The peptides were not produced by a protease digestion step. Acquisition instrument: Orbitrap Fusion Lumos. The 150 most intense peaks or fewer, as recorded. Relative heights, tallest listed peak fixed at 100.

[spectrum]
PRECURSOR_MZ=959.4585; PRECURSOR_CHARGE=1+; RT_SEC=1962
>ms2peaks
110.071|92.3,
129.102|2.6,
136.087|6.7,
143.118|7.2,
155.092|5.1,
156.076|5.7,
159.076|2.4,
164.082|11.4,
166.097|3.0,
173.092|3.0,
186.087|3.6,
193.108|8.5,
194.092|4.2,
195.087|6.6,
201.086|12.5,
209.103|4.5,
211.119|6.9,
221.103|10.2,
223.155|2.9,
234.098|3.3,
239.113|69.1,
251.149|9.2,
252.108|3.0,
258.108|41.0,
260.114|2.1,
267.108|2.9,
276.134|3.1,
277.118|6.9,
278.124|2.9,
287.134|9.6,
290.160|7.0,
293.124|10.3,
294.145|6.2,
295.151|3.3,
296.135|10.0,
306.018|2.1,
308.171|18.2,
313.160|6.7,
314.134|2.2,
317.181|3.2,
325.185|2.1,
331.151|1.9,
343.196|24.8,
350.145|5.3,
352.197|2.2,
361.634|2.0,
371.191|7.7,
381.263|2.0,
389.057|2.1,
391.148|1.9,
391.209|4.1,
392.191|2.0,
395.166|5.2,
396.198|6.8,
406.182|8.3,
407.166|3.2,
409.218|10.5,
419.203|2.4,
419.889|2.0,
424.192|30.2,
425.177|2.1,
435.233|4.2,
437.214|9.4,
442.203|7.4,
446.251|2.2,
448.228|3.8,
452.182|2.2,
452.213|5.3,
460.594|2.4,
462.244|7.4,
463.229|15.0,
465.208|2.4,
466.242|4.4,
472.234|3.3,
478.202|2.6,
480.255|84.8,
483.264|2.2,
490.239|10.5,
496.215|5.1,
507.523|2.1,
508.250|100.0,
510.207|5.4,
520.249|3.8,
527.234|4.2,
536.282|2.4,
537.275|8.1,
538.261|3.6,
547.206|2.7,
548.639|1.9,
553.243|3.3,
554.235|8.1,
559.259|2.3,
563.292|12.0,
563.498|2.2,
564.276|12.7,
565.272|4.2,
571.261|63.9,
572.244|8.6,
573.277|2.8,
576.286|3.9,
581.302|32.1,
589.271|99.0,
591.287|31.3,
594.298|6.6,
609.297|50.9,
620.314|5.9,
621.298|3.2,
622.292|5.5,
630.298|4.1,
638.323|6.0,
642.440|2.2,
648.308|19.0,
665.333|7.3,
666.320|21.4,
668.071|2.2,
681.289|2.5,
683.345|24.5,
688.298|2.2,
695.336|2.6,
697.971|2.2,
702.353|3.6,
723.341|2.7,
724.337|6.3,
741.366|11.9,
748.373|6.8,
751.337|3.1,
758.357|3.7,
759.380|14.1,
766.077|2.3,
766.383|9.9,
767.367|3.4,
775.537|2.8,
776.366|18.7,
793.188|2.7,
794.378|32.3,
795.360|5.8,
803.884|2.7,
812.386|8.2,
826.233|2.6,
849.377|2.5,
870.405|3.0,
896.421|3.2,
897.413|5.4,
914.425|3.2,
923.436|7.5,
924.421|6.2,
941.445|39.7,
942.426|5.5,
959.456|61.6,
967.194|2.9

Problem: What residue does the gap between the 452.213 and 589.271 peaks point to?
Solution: With a residue mass of 137.059, histidine (H) matches the gap of 137.058.

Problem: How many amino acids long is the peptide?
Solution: Peptide length = 9 residues.

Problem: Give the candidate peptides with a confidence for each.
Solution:
1. AEGIHTGQF (confident, 99%)

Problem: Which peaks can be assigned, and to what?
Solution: 294.15 (y2 +QF) | 452.21 (y4 +TG) | 589.27 (y5 +H) | 702.35 (y6 +I) | 759.38 (y7 +G) | 201.09 (b2 +AE) | 258.11 (b3 +G) | 371.19 (b4 +I) | 508.25 (b5 +H) | 609.30 (b6 +T) | 666.32 (b7 +G) | 794.38 (b8 +Q) | 276.13 (y2-18) | 571.26 (y5-18) | 572.24 (y5-17) | 741.37 (y7-18) | 870.41 (y8-18) | 490.24 (b5-18) | 591.29 (b6-18) | 648.31 (b7-18) | 776.37 (b8-18) | 173.09 (a2) | 343.20 (a4) | 480.26 (a5) | 581.30 (a6) | 638.32 (a7) | 766.38 (a8) | 941.45 (p-18) | 942.43 (p-17) | 959.46 (p) | 159.08 (internal TG) | 186.09 (internal GQ) | 211.12 (internal HT-28) | 221.10 (internal HT-18) | 223.16 (internal IH-28) | 239.11 (internal HT) | 251.15 (internal IH) | 278.12 (internal HTG-18) | 287.13 (internal TGQ) | 296.14 (internal HTG) | 308.17 (internal GIH) | 352.20 (internal IHT) | 409.22 (internal GIHT) | 424.19 (internal HTGQ) | 437.21 (internal EGIH) | 110.07 (Imm-H)

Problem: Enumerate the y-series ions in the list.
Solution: y2, y4, y5, y6 and y7.

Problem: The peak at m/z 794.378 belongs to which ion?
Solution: m/z 794.378 is identified as b8, representing the first 8 residues (AEGIHTGQ), charge 1+.